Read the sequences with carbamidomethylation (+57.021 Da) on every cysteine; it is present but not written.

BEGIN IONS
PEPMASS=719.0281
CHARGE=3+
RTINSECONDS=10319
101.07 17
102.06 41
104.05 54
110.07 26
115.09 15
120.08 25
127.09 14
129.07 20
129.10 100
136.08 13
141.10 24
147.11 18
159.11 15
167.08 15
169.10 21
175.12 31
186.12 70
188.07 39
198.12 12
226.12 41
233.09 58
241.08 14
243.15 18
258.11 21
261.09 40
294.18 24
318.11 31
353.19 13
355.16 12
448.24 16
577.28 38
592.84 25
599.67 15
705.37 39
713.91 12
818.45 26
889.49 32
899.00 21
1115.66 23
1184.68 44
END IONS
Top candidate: MEGAEINKS(ph)LLALKECIR (very high)
Modifications: phosphorylation on S9
Theoretical neutral mass: 2154.0578 Da
Precursor mass error: +2.2 ppm
Matched intensity: 55%
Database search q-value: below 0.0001
Species: Homo sapiens
Stretches of unproven order: M1-E2, A4-S9, C16-I17
Identified fragments: 175.12 (y(1)) | 448.24 (y(3)) | 577.28 (y(4)) | 705.37 (y(5)) | 353.19 (y(5)^2) | 818.45 (y(6)) | 889.49 (y(7)) | 1115.66 (y(9)) | 261.09 (b(2)) | 318.11 (b(3)) | 1184.68 (y(10)-H3PO4) | 592.84 (y(10)-H3PO4^2) | 713.91 (y(12)-H3PO4^2) | 899.00 (y(16)-H3PO4^2) | 233.09 (a(2)) | 101.07 (int. GA-CO) | 129.07 (int. GA) | 243.15 (int. NK) | 258.11 (int. EGA) | 102.06 (imm. E) | 104.05 (imm. M)

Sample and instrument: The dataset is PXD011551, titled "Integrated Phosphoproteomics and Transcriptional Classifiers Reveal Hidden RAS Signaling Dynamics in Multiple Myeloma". Sample source (organism): Homo sapiens. Sample conditions: health: multiple myeloma; strain: AMO-1; extract: phosphopeptide enrichment (Fe3+-IMAC). The enzyme used for digestion was trypsin. Setup: Q Exactive Plus, HCD.